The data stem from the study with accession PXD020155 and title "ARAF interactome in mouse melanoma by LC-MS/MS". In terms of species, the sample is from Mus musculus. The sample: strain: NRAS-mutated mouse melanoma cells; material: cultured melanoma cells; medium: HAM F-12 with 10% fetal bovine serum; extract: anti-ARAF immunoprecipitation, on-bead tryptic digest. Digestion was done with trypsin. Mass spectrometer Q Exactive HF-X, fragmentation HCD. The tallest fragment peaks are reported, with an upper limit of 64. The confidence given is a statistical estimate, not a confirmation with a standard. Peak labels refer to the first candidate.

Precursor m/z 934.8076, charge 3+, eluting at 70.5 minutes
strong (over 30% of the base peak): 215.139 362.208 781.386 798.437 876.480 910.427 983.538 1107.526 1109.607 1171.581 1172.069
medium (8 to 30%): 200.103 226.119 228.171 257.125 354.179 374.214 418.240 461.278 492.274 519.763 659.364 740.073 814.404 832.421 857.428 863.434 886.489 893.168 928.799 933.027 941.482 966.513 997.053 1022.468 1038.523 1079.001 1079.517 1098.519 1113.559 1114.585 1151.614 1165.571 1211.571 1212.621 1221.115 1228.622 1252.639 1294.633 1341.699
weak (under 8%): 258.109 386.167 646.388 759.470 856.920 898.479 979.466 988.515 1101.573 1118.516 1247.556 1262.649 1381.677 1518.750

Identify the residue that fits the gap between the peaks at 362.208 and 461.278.
The interval measures 99.070 and matches valine (V), residue mass 99.068.

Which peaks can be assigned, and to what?
y4 (418.240), y7 (781.386), y8 (910.427), y9 (1038.523), y9^2 (519.763), y10 (1151.614), y11 (1252.639), y12 (1381.677), y15^2 (856.920), y18^2 (1022.468), y19^2 (1079.001), y20^2 (1107.526), y21^2 (1171.581), y22^2 (1221.115), y22^3 (814.404), y23^2 (1294.633), y23^3 (863.434), b2 (215.139), b3 (362.208), b4 (461.278), b6 (646.388), b7 (759.470), y20-H2O^2 (1098.519), precursor-H2O^3 (928.799), y15^2 isotope (857.428)

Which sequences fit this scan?
TLFVKGLSEDTTEETLKESFEGSVR (99%)